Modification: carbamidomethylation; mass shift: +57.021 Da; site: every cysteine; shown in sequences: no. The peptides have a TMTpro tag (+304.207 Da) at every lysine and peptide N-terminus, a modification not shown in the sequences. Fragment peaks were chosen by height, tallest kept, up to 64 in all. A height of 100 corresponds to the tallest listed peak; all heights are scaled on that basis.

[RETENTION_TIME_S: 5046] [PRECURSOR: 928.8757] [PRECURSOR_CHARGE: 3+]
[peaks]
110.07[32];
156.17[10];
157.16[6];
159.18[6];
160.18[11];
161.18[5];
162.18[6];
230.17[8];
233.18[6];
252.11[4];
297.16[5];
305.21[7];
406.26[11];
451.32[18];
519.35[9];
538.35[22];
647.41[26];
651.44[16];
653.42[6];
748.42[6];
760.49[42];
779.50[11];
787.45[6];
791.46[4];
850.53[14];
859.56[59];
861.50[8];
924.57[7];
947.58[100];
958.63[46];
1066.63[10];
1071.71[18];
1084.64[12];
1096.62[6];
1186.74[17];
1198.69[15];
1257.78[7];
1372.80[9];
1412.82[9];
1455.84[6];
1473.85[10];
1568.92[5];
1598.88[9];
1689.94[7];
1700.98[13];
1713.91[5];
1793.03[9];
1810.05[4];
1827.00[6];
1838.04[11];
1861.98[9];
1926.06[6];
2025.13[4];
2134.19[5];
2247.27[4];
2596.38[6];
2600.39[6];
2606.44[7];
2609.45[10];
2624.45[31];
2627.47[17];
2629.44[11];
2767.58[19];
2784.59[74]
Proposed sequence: TLQLVVLDADTINHPAQLSK (confidence 99%)
Formula: C112[13C]14H212N28[15N]4O37; Matched intensity: 66%; Cleavages seen: 19 of 19; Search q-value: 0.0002; Taxon: Rattus norvegicus
Fragment ions: 110.07 imm. H, 252.11 internal-NH, 297.16 internal-PAQ, 305.21 intact tag, 406.26 b1, 451.32 y1, 519.35 b2, 538.35 y2, 647.41 b3, 651.44 y3, 760.49 b4, 779.50 y4, 850.53 y5, 859.56 b5, 947.58 y6, 958.63 b6, 1066.63 y7-H2O, 1071.71 b7, 1084.64 y7, 1186.74 b8, 1198.69 y8, 1257.78 b9, 1372.80 b10, 1412.82 y10, 1455.84 b11-H2O, 1473.85 b11, 1568.92 b12-H2O, 1598.88 y12, 1700.98 b13, 1713.91 y13, 1810.05 a14, 1827.00 y14, 1838.04 b14, 1926.06 y15, 2025.13 y16, 2134.19 b17, 2247.27 b18

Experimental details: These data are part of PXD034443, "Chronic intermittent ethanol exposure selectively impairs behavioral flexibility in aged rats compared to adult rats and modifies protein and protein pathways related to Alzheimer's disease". Organism: Rattus norvegicus. Sample conditions: material: hippocampus; time: aged (70 weeks old at start); tmt mix: ethanol gavage and water gavage rats; fraction: 10. Protein cleavage by trypsin. The instrument in this experiment was Q Exactive HF.